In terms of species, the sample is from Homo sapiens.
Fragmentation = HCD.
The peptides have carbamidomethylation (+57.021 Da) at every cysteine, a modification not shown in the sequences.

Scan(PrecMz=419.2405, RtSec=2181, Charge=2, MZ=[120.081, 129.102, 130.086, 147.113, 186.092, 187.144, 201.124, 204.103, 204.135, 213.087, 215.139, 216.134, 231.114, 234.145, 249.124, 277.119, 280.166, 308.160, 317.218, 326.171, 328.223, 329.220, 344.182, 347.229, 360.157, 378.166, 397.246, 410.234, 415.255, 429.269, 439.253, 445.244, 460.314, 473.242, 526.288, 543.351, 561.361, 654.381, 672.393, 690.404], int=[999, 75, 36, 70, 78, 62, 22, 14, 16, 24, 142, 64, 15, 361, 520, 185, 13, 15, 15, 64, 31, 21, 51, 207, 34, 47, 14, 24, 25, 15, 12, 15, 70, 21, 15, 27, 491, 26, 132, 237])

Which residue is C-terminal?
K (lysine).

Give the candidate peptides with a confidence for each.
FQ[Deamidated]TLISK
Confidence: secure, 99%

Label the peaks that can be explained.
F immonium = 120.081, y1-H2O = 129.102, y1-NH3 = 130.086, y1 = 147.113, int(TL-CO) = 187.144, int(IS) = 201.124, int(TL) = 215.139, y2-H2O = 216.134, y2 = 234.145, a2 = 249.124, b2 = 277.119, int(Q[Deamidated]TL-H2O) = 326.171, int(TLI) = 328.223, y3-H2O = 329.220, int(Q[Deamidated]TL) = 344.182, y3 = 347.229, b3-H2O = 360.157, b3 = 378.166, parent-H2O 2+ = 410.234, int(TLIS) = 415.255, y4 = 460.314, b4-H2O = 473.242, y5-H2O = 543.351, y5 = 561.361, y6-H2O = 672.393, y6 = 690.404